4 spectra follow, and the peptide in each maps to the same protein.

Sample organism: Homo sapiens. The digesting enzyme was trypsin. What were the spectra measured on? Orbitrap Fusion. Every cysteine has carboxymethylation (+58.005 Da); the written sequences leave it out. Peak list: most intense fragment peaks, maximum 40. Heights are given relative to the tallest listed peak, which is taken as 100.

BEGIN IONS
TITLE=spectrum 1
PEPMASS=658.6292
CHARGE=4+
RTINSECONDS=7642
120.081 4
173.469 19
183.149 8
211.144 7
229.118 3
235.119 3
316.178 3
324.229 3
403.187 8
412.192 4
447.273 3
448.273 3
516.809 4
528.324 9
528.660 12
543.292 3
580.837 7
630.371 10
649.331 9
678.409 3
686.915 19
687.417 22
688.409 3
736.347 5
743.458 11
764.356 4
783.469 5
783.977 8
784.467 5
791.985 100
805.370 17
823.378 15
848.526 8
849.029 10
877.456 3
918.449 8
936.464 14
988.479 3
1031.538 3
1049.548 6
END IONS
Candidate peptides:
1) HPVLCQSLLPILVQHITGPVRPR: firm
Assigned peaks:
183.149 internal-LP-CO
211.144 internal-LP
235.119 b2+
316.178 b3-H2O+
324.229 internal-LLP
403.187 b7-H2O++
412.192 b7++
447.273 b4+
516.809 y9++
528.324 y14+++
528.660 y14+++ M+1
580.837 y10++
630.371 y11++
686.915 y12++
687.417 y12++ M+1
736.347 b6+
743.458 y13++
783.469 y14-NH3++
783.977 y14-NH3++ M+1
791.985 y14++
805.370 b7-H2O+
823.378 b7+
848.526 y15++
849.029 y15++ M+1
918.449 b8-H2O+
936.464 b8+
1031.538 b9-H2O+
1049.548 b9+

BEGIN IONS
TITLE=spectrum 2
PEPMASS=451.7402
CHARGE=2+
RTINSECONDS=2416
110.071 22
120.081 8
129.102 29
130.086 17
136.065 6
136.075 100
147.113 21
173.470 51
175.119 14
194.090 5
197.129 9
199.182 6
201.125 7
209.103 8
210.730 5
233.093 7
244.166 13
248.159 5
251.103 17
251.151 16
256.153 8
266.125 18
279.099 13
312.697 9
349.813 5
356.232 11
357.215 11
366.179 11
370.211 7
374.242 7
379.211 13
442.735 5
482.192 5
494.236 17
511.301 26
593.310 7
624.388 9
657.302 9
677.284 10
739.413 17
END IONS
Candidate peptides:
1) YDLHQVK: firm
Assigned peaks:
110.071 immonium H
129.102 y1-H2O+
130.086 y1-NH3+
136.075 immonium Y
147.113 y1+
251.103 a2+
251.151 internal-LH
256.153 y4++
266.125 internal-HQ
279.099 b2+
312.697 y5++
356.232 y3-H2O+
357.215 y3-NH3+
366.179 internal-DLH
370.211 y6++
374.242 y3+
379.211 internal-LHQ
442.735 p-H2O++
494.236 internal-DLHQ
511.301 y4+
624.388 y5+
657.302 b5+
739.413 y6+

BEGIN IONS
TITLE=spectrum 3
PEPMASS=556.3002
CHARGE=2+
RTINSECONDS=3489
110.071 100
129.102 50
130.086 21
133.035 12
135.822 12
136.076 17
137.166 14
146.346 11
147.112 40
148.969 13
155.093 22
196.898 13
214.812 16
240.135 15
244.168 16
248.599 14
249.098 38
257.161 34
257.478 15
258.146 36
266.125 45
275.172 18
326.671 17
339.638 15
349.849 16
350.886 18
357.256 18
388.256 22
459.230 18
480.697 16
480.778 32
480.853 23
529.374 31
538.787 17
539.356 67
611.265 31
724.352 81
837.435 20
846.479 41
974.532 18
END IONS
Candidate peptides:
1) HQACLLLQK: firm
Assigned peaks:
110.071 immonium H
129.102 y1-H2O+
130.086 y1-NH3+
147.112 y1+
249.098 b2-NH3+
257.161 y2-H2O+
258.146 y2-NH3+
266.125 b2+
275.172 y2+
388.256 y3+
459.230 internal-ACLL
611.265 b5+
724.352 b6+
837.435 b7+
846.479 y7+
974.532 y8+

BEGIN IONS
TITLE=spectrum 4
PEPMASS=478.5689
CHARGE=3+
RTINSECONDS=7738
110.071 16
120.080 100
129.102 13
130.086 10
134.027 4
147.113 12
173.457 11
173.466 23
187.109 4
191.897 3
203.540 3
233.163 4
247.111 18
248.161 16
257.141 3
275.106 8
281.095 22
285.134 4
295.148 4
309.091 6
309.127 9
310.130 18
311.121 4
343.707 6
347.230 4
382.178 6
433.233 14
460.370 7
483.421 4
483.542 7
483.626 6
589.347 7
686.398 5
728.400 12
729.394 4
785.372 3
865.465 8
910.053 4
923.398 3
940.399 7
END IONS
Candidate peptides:
1) FCLFHSFFVTK: firm
Assigned peaks:
110.071 immonium H
120.080 immonium F
129.102 y1-H2O+
130.086 y1-NH3+
147.113 y1+
247.111 internal-CL-CO
248.161 y2+
257.141 internal-FH-CO
275.106 internal-CL
281.095 a2+
285.134 internal-FH
309.091 b2+
347.230 y3+
382.178 internal-SFF
433.233 y7++
728.400 y6+
865.465 y7+
940.399 b7+

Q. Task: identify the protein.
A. Myb-binding protein 1A (MYBBP1A, Q9BQG0).

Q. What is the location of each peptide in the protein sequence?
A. YDLHQVK (119-125), FCLFHSFFVTK (478-488), HPVLCQSLLPILVQHITGPVRPR (1005-1027), HQACLLLQK (1028-1036).

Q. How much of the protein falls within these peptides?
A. The peptides include 50 of the 1328 residues of the protein (4%).